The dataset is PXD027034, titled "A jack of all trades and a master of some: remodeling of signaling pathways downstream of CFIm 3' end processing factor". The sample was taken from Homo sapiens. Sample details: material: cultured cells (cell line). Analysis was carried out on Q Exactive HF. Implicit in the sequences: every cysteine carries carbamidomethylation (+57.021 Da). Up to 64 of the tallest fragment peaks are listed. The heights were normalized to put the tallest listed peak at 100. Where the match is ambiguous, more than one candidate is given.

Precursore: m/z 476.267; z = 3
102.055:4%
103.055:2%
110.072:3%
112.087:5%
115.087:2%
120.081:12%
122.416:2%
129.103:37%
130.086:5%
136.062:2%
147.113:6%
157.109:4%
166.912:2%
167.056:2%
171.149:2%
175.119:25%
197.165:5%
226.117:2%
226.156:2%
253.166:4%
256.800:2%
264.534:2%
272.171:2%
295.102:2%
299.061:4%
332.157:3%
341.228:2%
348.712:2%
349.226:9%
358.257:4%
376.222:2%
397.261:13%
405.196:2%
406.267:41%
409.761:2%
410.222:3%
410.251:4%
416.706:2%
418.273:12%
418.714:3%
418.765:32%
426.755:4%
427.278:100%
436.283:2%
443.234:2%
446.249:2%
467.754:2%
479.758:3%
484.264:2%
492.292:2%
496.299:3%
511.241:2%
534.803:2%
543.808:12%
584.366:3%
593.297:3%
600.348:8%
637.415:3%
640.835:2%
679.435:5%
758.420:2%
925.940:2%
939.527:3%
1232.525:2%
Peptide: none found
Observed mass: 1425.779 Da